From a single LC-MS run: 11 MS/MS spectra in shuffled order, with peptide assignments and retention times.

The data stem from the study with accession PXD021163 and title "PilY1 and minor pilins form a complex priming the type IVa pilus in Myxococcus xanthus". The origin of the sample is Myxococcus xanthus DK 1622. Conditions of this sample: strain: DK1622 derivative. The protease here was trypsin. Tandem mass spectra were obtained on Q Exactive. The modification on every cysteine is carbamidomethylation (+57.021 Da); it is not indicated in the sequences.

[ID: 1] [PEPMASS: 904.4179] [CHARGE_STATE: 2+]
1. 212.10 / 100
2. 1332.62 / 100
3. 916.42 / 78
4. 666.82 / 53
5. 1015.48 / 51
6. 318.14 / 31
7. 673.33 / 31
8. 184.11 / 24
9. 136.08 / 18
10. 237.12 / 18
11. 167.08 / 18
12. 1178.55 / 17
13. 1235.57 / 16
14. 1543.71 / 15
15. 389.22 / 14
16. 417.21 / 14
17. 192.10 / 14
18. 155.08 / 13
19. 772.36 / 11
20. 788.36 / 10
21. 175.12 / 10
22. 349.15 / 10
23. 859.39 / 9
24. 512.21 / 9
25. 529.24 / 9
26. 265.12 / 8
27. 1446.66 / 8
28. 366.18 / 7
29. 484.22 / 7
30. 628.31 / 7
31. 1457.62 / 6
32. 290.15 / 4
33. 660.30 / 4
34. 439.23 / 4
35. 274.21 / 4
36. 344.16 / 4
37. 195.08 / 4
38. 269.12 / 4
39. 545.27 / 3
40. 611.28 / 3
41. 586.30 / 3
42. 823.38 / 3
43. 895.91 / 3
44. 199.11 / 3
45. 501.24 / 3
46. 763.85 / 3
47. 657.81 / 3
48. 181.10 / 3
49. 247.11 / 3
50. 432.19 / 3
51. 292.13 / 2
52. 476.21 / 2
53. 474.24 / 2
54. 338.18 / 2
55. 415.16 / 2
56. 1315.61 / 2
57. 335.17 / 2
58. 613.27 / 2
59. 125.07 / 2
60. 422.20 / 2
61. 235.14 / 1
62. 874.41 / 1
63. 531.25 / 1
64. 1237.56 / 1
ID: YTPNPGYVGADSFTYR - near certain, 99%
Fragment matches: {"136.08": "immonium Y", "155.08": "int(PG)", "175.12": "y1", "181.10": "int(TP-18)", "184.11": "int(PN-28)", "199.11": "int(TP)", "212.10": "int(PN)", "237.12": "a2", "247.11": "b2-18", "265.12": "b2", "269.12": "int(NPG)", "318.14": "int(PGY)", "338.18": "y2", "344.16": "b3-18", "366.18": "int(PNPG)", "417.21": "int(PGYV)", "422.20": "y3-17", "432.19": "int(NPGY)", "439.23": "y3", "476.21": "b4", "529.24": "int(PNPGY)", "545.27": "int(PGYVGA)", "586.30": "y4", "613.27": "b6-17", "628.31": "int(PNPGYV)", "657.81": "y12-18(2+)", "666.82": "y12(2+)", "673.33": "y5", "763.85": "y14-17(2+)", "772.36": "y14(2+)", "788.36": "y6", "859.39": "y7", "874.41": "b8-18", "895.91": "precursor-17(2+)", "916.42": "y8", "1015.48": "y9", "1178.55": "y10", "1235.57": "y11", "1332.62": "y12", "1446.66": "y13", "1543.71": "y14"}
Elution time: 55.4 minutes

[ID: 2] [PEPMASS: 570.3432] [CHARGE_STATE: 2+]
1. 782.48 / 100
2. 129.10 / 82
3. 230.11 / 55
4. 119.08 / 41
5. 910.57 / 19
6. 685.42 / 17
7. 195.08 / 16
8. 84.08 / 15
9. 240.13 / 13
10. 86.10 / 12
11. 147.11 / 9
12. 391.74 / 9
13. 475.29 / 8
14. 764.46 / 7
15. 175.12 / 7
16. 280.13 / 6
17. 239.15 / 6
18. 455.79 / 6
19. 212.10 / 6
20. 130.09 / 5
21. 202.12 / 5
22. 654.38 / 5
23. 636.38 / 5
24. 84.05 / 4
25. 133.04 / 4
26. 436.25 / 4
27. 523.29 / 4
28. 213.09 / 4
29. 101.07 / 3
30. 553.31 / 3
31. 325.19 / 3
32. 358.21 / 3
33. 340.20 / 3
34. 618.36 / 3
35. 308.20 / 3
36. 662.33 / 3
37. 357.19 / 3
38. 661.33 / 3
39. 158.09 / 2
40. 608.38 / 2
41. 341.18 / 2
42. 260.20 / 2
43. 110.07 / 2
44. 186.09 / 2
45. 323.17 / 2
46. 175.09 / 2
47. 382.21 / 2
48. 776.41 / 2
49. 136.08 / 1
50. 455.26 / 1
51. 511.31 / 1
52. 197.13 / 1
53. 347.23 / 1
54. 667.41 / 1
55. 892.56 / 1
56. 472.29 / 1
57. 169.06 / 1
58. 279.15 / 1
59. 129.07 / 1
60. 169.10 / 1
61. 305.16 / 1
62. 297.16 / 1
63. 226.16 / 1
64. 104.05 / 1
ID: TQKPPIGASLK - near certain, 99%
Fragment matches: {"84.05": "immonium Q-17", "84.08": "immonium K-17", "86.10": "immonium L/I", "101.07": "immonium Q", "129.07": "int(GA)", "129.10": "y1-18", "130.09": "y1-17", "147.11": "y1", "202.12": "a2", "212.10": "b2-18", "213.09": "b2-17", "226.16": "int(KP)", "230.11": "b2", "260.20": "y2", "308.20": "int(PPI)", "340.20": "b3-18", "341.18": "b3-17", "347.23": "y3", "358.21": "b3", "391.74": "y8(2+)", "436.25": "int(PPIGA)", "455.26": "b4", "455.79": "y9(2+)", "475.29": "y5", "511.31": "y10-17(2+)", "523.29": "int(PPIGAS)", "667.41": "y7-18", "685.42": "y7", "764.46": "y8-18", "782.48": "y8", "892.56": "y9-18", "910.57": "y9"}
Elution time: 22.8 minutes

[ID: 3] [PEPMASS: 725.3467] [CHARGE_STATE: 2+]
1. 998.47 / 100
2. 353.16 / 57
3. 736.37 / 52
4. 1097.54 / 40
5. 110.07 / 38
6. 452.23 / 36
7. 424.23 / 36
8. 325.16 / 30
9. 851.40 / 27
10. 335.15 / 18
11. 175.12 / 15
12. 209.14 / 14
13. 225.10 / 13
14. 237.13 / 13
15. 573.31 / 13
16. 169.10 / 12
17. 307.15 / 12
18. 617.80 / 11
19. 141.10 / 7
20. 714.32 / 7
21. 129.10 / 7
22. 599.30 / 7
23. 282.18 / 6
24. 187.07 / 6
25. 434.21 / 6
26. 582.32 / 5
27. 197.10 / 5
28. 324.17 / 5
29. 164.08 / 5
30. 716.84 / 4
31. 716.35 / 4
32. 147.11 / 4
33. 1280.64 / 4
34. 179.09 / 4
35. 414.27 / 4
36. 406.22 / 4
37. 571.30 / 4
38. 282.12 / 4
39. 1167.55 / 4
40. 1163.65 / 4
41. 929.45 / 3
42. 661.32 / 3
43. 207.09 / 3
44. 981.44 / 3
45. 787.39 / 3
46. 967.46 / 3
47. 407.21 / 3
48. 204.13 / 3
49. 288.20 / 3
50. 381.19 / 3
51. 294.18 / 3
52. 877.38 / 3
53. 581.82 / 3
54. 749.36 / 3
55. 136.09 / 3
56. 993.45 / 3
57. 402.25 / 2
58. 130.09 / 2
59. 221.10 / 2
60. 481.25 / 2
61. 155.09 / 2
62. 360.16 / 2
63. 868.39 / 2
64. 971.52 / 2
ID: AGSHVFDYGNNLR - near certain, 99%
Fragment matches: {"110.07": "immonium H", "175.12": "y1", "197.10": "int(SH-28)", "207.09": "int(SH-18)", "209.14": "int(HV-28)", "225.10": "int(SH)", "237.13": "int(HV)", "282.12": "int(GSH)", "288.20": "y2", "324.17": "int(SHV)", "325.16": "a4", "335.15": "b4-18", "353.16": "b4", "381.19": "int(GSHV)", "402.25": "y3", "424.23": "a5", "434.21": "b5-18", "452.23": "b5", "571.30": "a6", "573.31": "y5", "599.30": "b6", "617.80": "y10(2+)", "661.32": "y11(2+)", "714.32": "b7", "716.35": "precursor-18(2+)", "716.84": "precursor-17(2+)", "736.37": "y6", "851.40": "y7", "877.38": "b8", "981.44": "y8-17", "998.47": "y8", "1097.54": "y9"}
Elution time: 35.7 minutes

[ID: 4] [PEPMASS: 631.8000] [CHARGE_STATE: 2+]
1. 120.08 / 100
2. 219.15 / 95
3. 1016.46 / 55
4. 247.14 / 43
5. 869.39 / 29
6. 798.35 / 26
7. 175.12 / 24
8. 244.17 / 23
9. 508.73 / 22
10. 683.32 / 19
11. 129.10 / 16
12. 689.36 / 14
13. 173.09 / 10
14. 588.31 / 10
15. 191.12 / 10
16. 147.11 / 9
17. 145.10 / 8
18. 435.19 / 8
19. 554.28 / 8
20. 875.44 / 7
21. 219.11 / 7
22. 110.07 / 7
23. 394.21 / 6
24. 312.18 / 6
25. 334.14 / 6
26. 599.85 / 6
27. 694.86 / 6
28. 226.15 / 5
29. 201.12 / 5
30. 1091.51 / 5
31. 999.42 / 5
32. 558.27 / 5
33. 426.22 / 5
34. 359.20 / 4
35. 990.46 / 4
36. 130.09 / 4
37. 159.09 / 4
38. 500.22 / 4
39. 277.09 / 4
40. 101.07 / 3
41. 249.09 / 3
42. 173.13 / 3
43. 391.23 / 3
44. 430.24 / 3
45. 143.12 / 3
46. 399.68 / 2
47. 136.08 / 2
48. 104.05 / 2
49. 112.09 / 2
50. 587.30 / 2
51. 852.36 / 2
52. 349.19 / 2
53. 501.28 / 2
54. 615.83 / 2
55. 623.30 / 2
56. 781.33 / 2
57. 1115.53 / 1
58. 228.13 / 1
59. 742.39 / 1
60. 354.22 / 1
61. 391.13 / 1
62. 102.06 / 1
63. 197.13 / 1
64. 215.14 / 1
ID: FVFADEQNHR - near certain, 99%
Fragment matches: {"101.07": "immonium Q", "102.06": "immonium E", "110.07": "immonium H", "112.09": "immonium R-17", "120.08": "immonium F", "175.12": "y1", "191.12": "int(FA-28)", "219.11": "int(FA)", "219.15": "a2", "247.14": "b2", "312.18": "y2", "334.14": "int(FAD)", "394.21": "b3", "399.68": "y6(2+)", "426.22": "y3", "435.19": "y7(2+)", "500.22": "y8-17(2+)", "508.73": "y8(2+)", "554.28": "y4", "558.27": "y9(2+)", "683.32": "y5", "781.33": "y6-17", "798.35": "y6", "852.36": "y7-17", "869.39": "y7", "999.42": "y8-17", "1016.46": "y8", "1115.53": "y9"}
Probably co-isolated: TATDWTSAAPSR (2+, m/z 632.30): b2 173.09, y3 359.20, y4 430.24, y5 501.28, y6 588.31, y7 689.36, y8 875.44, y9 990.46, y10 1091.51
Elution time: 29.1 minutes

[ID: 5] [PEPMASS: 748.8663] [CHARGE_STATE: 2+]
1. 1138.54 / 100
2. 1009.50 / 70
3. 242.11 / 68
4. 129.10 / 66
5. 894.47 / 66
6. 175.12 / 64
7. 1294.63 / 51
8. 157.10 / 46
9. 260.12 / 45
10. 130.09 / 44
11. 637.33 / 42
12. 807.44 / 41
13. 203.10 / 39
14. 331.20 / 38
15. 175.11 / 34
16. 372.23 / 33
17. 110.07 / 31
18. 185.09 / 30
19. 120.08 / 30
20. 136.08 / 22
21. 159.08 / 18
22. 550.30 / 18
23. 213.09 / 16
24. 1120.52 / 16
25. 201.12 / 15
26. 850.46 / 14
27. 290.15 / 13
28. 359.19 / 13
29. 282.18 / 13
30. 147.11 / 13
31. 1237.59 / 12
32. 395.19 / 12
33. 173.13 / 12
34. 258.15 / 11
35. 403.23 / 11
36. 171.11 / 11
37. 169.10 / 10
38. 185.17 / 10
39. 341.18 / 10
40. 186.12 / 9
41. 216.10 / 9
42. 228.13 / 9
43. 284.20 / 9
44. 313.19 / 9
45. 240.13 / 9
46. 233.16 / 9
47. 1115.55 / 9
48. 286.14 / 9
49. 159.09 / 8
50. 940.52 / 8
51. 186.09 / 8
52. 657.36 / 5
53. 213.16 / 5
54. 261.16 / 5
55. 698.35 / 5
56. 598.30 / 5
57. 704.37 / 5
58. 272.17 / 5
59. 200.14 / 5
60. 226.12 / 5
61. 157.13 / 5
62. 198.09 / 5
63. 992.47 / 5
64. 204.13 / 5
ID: TTGVEDSGLSFLDR - near certain, 99%
Fragment matches: {"120.08": "immonium F", "129.10": "int(GV-28)", "157.10": "int(GV)", "159.08": "int(TG)", "171.11": "int(GL)", "173.13": "int(LS-28)", "175.11": "a2", "175.12": "y1", "185.09": "b2-18", "201.12": "int(LS)", "203.10": "b2", "233.16": "int(FL-28)", "240.13": "int(TGV-18)", "242.11": "b3-18", "258.15": "int(TGV)", "260.12": "b3", "261.16": "int(FL)", "286.14": "int(GVE)", "290.15": "y2", "331.20": "a4", "341.18": "b4-18", "359.19": "b4", "403.23": "y3", "550.30": "y4", "637.33": "y5", "807.44": "y7", "894.47": "y8", "992.47": "y9-17", "1009.50": "y9", "1120.52": "y10-18", "1138.54": "y10", "1294.63": "y12"}
Elution time: 65.9 minutes

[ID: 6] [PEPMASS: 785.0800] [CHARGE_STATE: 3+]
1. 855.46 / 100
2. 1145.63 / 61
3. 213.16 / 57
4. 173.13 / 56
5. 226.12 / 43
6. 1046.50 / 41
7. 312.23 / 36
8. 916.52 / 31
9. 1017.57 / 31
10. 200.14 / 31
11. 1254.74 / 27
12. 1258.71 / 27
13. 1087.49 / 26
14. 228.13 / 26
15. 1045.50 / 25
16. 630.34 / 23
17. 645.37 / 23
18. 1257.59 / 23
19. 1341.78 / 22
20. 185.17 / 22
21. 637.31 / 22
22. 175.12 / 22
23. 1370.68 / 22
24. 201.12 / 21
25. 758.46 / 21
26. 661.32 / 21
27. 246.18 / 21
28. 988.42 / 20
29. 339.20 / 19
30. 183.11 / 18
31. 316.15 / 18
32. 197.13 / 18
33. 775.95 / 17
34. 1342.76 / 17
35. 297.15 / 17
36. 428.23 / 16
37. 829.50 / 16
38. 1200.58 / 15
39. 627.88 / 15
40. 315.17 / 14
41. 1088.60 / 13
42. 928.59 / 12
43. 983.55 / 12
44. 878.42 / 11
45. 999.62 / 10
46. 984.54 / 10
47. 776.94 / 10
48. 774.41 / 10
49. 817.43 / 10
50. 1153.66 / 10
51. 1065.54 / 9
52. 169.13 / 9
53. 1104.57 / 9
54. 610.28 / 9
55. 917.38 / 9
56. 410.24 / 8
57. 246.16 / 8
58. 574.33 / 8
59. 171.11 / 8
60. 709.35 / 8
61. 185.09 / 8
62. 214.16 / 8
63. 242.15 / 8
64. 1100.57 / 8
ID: SLDAMDHFAVLGLKPGAPASEVK - near certain, 99%
Fragment matches: {"173.13": "a2", "183.11": "b2-18", "201.12": "b2", "226.12": "int(PGA)", "246.18": "y2", "316.15": "b3", "428.23": "y9(2+)", "630.34": "y6", "855.46": "y9", "917.38": "b8", "983.55": "y10", "988.42": "b9", "1087.49": "b10", "1153.66": "y12", "1200.58": "b11", "1257.59": "b12", "1370.68": "b13"}
Elution time: 74.1 minutes

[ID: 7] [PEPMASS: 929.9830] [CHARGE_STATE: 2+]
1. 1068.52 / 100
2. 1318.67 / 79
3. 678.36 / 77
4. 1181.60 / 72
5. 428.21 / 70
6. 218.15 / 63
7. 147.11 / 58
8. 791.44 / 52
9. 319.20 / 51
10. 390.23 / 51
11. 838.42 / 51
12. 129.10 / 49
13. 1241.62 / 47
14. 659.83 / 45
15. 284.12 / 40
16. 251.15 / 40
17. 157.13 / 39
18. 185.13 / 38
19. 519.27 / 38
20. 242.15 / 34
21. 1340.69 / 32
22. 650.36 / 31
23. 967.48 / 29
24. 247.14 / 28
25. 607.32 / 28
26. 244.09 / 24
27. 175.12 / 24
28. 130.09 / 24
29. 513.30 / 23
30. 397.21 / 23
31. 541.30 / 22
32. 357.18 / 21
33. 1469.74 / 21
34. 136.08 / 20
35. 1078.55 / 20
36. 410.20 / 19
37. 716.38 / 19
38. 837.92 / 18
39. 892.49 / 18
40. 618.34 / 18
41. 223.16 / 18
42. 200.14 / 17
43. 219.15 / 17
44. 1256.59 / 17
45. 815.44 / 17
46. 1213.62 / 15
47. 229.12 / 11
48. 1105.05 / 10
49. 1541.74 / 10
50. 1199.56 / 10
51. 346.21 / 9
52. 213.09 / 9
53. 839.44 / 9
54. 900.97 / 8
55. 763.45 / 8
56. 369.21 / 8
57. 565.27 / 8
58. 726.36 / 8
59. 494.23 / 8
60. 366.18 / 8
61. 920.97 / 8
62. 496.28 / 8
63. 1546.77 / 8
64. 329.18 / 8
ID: ALGADIHLTEGYVEATAK - near certain, 99%
Fragment matches: {"129.10": "y1-18", "130.09": "y1-17", "136.08": "immonium Y", "147.11": "y1", "157.13": "a2", "185.13": "b2", "200.14": "y2-18", "218.15": "y2", "223.16": "int(IH-28)", "229.12": "int(DI)", "242.15": "b3", "244.09": "int(GAD)", "251.15": "int(IH)", "319.20": "y3", "357.18": "int(LGAD)", "366.18": "int(DIH)", "390.23": "y4", "410.20": "b5-18", "428.21": "b5", "513.30": "a6", "519.27": "y5", "541.30": "b6", "618.34": "y6", "650.36": "a7", "659.83": "y12(2+)", "678.36": "b7", "716.38": "y13(2+)", "726.36": "b14-18(2+)", "763.45": "a8", "791.44": "b8", "837.92": "y16(2+)", "838.42": "y8", "892.49": "b9", "920.97": "precursor-18(2+)", "967.48": "y9", "1068.52": "y10", "1078.55": "b11", "1181.60": "y11", "1213.62": "a12", "1241.62": "b12", "1318.67": "y12", "1340.69": "b13", "1469.74": "b14", "1546.77": "y14"}
Elution time: 60.3 minutes

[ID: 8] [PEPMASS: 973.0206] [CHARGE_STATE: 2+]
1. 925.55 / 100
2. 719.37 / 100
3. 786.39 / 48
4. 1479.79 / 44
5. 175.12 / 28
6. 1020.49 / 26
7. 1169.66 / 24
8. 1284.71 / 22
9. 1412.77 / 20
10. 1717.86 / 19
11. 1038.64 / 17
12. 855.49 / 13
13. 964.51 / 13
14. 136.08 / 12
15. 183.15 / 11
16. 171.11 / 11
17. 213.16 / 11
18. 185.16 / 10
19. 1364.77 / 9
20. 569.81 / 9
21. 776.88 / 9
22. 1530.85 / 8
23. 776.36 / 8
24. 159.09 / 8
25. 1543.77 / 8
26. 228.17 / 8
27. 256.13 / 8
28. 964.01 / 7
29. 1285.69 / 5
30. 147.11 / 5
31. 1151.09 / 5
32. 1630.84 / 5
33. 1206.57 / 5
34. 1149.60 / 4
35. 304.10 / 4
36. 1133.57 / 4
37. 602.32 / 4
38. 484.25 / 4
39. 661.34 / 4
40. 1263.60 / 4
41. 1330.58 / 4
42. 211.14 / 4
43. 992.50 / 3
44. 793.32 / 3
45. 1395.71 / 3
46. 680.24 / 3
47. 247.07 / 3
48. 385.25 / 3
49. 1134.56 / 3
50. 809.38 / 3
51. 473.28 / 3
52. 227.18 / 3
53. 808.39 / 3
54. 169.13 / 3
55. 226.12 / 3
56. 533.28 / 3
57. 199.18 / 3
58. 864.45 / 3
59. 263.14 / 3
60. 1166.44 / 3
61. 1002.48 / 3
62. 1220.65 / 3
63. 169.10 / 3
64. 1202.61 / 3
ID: KVSSMQDMIPLLEQVAR - near certain, 99%
Fragment matches: {"171.11": "int(VA)", "175.12": "y1", "199.18": "int(LL-28)", "211.14": "b2-17", "227.18": "int(LL)", "228.17": "b2", "247.07": "int(DM)", "473.28": "y4", "533.28": "b5", "602.32": "y5", "661.34": "b6", "776.36": "b7", "925.55": "y8", "964.01": "precursor-18(2+)", "964.51": "precursor-17(2+)", "992.50": "a9", "1002.48": "b9-18", "1020.49": "b9", "1038.64": "y9", "1169.66": "y10", "1284.71": "y11", "1395.71": "y12-17", "1412.77": "y12", "1543.77": "y13", "1630.84": "y14", "1717.86": "y15"}
Elution time: 92.3 minutes

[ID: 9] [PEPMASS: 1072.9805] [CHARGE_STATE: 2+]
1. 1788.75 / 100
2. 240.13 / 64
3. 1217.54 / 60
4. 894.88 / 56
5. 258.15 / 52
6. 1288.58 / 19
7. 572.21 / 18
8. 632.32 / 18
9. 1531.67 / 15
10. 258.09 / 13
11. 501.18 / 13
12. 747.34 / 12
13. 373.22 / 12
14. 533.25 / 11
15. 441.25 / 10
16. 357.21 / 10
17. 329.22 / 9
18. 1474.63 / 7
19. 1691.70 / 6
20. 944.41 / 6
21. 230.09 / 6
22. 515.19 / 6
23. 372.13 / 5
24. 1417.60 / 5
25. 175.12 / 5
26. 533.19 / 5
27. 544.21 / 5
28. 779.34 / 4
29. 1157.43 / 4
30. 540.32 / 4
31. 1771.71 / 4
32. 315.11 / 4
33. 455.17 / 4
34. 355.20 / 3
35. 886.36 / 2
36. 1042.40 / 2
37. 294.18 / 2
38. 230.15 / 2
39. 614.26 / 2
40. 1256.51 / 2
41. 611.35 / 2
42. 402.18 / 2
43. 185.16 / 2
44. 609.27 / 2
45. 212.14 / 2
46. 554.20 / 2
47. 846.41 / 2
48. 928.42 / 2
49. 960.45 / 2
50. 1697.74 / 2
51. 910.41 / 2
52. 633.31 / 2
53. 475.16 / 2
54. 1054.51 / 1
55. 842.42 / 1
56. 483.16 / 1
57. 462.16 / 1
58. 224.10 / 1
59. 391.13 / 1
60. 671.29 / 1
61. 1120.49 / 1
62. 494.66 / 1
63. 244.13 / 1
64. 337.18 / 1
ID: GSIVPCGGEAPCNVDVCPTR - near certain, 99%
Fragment matches: {"175.12": "y1", "230.09": "int(PC-28)", "230.15": "a3", "240.13": "b3-18", "258.09": "int(PC)", "258.15": "b3", "315.11": "int(PCG)", "329.22": "a4", "357.21": "b4", "372.13": "int(PCN)", "373.22": "y3", "501.18": "int(PCGGE)", "533.25": "y4", "572.21": "int(PCGGEA)", "609.27": "y10(2+)", "632.32": "y5", "747.34": "y6", "846.41": "y7", "886.36": "y16-17(2+)", "894.88": "y16(2+)", "910.41": "b10-18", "928.42": "b10", "944.41": "y17(2+)", "960.45": "y8", "1120.49": "y9", "1217.54": "y10", "1288.58": "y11", "1417.60": "y12", "1474.63": "y13", "1531.67": "y14", "1691.70": "y15", "1771.71": "y16-17", "1788.75": "y16"}
Elution time: 49.5 minutes

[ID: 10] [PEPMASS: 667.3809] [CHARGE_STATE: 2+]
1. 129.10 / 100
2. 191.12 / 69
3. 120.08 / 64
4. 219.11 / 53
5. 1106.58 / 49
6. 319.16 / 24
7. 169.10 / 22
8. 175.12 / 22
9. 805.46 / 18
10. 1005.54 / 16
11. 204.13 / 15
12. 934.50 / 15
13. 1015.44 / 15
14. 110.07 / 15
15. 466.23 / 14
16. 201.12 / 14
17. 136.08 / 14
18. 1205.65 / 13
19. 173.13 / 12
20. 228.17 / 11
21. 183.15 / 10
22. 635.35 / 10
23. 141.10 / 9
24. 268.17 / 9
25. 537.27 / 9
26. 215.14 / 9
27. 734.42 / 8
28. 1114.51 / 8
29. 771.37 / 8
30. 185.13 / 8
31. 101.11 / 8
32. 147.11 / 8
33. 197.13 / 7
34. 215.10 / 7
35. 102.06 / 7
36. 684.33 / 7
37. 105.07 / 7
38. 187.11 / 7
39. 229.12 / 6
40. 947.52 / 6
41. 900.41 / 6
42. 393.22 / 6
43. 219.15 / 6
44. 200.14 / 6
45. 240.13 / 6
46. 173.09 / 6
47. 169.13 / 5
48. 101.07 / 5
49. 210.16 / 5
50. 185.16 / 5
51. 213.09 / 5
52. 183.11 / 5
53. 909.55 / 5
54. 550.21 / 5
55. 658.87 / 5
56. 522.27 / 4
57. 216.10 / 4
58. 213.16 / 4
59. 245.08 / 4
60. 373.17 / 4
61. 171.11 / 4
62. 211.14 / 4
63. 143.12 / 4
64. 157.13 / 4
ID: KVTAEAVIEAFR - near certain, 99%
Fragment matches: {"101.11": "a1", "102.06": "immonium E", "120.08": "immonium F", "175.12": "y1", "210.16": "b2-18", "211.14": "b2-17", "228.17": "b2", "373.17": "int(TAEA)", "393.22": "y3", "522.27": "y4", "635.35": "y5", "658.87": "precursor-17(2+)", "734.42": "y6", "805.46": "y7", "934.50": "y8", "1005.54": "y9", "1106.58": "y10", "1205.65": "y11"}
Elution time: 64.2 minutes

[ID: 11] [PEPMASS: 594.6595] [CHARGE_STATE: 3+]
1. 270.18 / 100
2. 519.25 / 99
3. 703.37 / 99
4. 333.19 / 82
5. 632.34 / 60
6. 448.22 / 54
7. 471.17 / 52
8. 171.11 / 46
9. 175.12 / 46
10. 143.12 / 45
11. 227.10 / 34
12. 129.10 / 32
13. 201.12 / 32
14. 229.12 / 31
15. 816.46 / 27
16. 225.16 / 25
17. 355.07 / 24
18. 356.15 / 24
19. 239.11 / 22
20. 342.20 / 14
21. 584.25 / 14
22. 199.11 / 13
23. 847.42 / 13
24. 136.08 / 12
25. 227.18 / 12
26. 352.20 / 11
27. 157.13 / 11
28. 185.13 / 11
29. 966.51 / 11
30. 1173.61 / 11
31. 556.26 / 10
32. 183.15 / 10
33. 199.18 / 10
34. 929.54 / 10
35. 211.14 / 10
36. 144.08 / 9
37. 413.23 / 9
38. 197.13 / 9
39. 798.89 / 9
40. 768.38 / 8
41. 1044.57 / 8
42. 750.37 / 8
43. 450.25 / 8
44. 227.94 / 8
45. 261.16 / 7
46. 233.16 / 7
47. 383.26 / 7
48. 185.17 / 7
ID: GLVLPEEDLLALADTGR - near certain, 99%
Fragment matches: {"143.12": "a2", "157.13": "int(LA-28)", "171.11": "b2", "175.12": "y1", "183.15": "int(LP-28)", "185.13": "int(LA)", "199.11": "int(PE-28)", "199.18": "int(LL-28)", "201.12": "int(DL-28)", "211.14": "int(LP)", "227.10": "int(PE)", "227.18": "int(LL)", "229.12": "int(DL)", "270.18": "b3", "333.19": "y3", "342.20": "int(DLL)", "356.15": "int(PEE)", "383.26": "b4", "448.22": "y4", "471.17": "int(PEED)", "519.25": "y5", "584.25": "int(PEEDL)", "632.34": "y6", "703.37": "y7", "816.46": "y8", "929.54": "y9", "966.51": "b9", "1044.57": "y10", "1173.61": "y11"}
Elution time: 103.2 minutes